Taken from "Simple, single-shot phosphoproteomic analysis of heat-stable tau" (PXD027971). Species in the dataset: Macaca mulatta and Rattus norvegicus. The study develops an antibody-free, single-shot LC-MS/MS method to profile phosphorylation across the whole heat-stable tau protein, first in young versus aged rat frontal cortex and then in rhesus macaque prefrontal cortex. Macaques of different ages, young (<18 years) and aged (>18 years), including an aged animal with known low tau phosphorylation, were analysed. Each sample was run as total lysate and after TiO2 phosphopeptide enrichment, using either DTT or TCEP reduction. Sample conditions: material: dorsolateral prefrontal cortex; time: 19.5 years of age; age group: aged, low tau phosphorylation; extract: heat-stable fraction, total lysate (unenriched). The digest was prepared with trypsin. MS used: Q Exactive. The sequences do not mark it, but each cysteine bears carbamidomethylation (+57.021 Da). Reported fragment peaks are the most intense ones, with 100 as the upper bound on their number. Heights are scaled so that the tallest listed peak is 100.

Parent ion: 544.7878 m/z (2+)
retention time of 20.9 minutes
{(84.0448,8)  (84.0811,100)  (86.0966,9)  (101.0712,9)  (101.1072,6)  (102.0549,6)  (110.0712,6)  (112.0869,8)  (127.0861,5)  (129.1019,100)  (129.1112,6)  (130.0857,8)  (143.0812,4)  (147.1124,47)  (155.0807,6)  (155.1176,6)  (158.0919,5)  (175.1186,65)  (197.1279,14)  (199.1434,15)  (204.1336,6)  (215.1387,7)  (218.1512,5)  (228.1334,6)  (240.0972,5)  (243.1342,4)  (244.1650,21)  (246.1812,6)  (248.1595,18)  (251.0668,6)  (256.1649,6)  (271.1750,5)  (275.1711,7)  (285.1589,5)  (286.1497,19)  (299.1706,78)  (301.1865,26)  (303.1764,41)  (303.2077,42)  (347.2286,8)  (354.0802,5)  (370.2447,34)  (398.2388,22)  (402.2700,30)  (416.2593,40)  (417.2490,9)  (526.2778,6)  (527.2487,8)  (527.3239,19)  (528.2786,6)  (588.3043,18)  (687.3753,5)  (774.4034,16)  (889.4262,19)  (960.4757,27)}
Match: KADSVANQGAK (very strong)
Modified residues: none
Molecular formula: C44H77N15O17
Calculated mass: 1087.5622 Da
Precursor error: -1.0 ppm
Bond coverage: 8 of 10
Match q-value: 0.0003
Taxon: Macaca mulatta
Order not fixed by the main ion series: A6-Q8
Assignments: 84.04 immonium Q-NH3, 84.08 immonium K-NH3, 101.07 immonium Q, 101.11 a1, 129.10 y1-H2O, 130.09 y1-NH3, 147.11 y1, 218.15 y2, 275.17 y3, 286.15 y6-NH3++, 588.30 y6, 687.38 y7, 774.40 y8, 889.43 y9, 960.48 y10